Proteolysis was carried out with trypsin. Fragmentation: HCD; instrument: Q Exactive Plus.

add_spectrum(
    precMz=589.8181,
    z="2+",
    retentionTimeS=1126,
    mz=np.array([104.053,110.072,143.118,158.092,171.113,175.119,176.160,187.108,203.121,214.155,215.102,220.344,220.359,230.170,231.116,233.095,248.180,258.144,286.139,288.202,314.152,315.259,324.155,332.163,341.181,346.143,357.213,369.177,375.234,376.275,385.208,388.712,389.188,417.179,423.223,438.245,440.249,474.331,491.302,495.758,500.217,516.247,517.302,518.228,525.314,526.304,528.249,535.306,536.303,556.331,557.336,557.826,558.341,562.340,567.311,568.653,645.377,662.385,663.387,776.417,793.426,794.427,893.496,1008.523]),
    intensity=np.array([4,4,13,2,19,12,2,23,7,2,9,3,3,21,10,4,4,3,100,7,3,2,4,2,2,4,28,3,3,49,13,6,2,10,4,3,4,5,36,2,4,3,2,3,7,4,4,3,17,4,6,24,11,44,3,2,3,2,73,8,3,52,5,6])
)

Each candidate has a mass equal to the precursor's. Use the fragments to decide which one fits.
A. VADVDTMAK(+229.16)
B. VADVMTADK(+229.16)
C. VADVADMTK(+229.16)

The answer is B. Matched b and y ions: 7 for A, 11 for B and 7 for C.

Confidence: secure
Peak assignments: y1 +K(+229.16) 376.28, y2 +D 491.30, y3 +A 562.34, y4 +T 663.39, y5 +M 794.43, y6 +V 893.50, y7 +D 1008.52, b2 +VA 171.11, b3 +D 286.14, b4 +V 385.21, b5 +M 516.25, y4-18 645.38, y5-18 776.42, y5-18^2 388.71, y6-18^2 438.25, y7-18^2 495.76, a2 143.12, a3 258.14, a4 357.21, internal-DV-28 187.11, internal-VM-28 203.12, internal-DV 215.10, internal-VM 231.12, internal-MT 233.10, internal-VMT-18 314.15, internal-VMT 332.16, internal-DVM 346.14, internal-ADVM 417.18, immonium M 104.05, whole tag 230.17